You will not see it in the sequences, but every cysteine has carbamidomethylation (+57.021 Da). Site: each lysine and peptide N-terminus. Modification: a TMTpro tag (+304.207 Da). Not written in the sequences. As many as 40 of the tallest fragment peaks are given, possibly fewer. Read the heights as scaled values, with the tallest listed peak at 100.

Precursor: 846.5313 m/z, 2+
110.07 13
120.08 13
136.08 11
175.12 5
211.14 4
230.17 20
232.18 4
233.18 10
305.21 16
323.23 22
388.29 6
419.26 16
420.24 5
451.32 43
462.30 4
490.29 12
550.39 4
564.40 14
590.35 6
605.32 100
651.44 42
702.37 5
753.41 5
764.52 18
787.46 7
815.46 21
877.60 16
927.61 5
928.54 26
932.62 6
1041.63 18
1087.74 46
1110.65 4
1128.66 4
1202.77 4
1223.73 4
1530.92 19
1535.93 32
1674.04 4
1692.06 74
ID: NADPILISLK, 0.99
Mods: only the fixed ones | Monoisotopic mass: 1691.0479 Da | Mass error: +0.1 ppm | Intensity explained: 72% | Source protein: Coronin (CORO1C, A0A9F2WEE3) | Protein positions: 823-832 | Neutral mass: 1691.048 Da
Marked peaks:
m/z 605.32: b3
m/z 1692.06: prec
m/z 1087.74: y7
m/z 451.32: y1
m/z 651.44: y3
m/z 928.54: b6
m/z 815.46: b5
m/z 764.52: y4
m/z 1041.63: b7
m/z 419.26: b1
m/z 877.60: y5
m/z 305.21: tag ion
m/z 564.40: y2
m/z 490.29: b2
m/z 787.46: a5
m/z 702.37: b4
m/z 1202.77: y8
m/z 1128.66: b8
m/z 1223.73: b9-H2O
m/z 462.30: a2
m/z 1110.65: b8-H2O
m/z 211.14: PI internal

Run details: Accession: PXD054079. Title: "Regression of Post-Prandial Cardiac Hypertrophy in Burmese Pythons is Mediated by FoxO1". Origin (species): Python bivittatus. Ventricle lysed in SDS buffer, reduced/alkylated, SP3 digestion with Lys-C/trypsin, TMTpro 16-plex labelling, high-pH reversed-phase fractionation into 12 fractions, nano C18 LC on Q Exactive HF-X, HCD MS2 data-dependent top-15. Sample details: material: heart ventricle tissue; mixed: pooled feeding timepoints (TMT multiplex). Enzyme: trypsin. The experiment used Q Exactive HF-X as its mass spectrometer. Processing: isotope clusters collapsed and converted to charge 1; other peaks left as measured.